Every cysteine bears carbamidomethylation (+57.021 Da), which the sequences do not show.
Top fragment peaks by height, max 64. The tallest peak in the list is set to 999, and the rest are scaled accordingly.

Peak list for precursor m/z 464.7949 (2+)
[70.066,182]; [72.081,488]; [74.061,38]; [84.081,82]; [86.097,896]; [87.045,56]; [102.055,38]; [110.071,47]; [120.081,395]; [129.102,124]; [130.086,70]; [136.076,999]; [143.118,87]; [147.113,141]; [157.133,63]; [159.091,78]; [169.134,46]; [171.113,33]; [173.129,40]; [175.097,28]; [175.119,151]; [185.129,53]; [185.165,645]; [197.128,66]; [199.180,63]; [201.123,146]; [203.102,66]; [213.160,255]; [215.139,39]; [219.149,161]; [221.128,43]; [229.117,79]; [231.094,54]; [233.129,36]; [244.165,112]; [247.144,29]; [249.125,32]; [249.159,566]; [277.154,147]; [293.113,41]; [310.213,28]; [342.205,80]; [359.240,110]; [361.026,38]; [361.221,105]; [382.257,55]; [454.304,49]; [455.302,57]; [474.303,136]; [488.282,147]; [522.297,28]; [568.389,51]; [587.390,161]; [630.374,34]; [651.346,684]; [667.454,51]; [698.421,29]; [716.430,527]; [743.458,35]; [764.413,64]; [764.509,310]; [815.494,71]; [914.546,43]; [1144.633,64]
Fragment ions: 175.119 = y1 +R | 361.221 = y3 +SV | 474.303 = y4 +L | 587.390 = y5 +L | 716.430 = y6 +E | 815.494 = y7 +V | 213.160 = b2 +LV | 342.205 = b3 +E | 698.421 = y6-18 | 185.165 = a2 | 72.081 = immonium V | 86.097 = immonium L/I | 102.055 = immonium E
Proposed peptide: LVELLSVR
Certainty: 99%
Other contenders: n/a
Mass error: -0.1 ppm | Cleavages seen: 6 of 7 | Precursor neutral mass: 927.575 Da

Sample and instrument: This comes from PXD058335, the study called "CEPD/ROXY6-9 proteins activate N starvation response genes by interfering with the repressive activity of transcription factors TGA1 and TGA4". Sample species: Arabidopsis thaliana. Proximity labeling (TurboID) was used to identify proteins near the glutaredoxin-like protein ROXY9/CEPD in Arabidopsis roots, to understand how CEPDs activate nitrogen starvation response genes through TGA1/TGA4 transcription factors. Roots from UBQ10:HA2-TurboID-ROXY9 lines (cepd quadruple mutant background) and a UBQ10:HA2-TurboID control line, grown under full-nutrition or full-to-low nitrogen transfer regimes, were biotin-labeled in 4 independent experiments. Digestion: trypsin. Note that the instrument was Q Exactive HF. Multiply charged fragments may be listed at their singly charged m/z, since the data were charge-deconvoluted.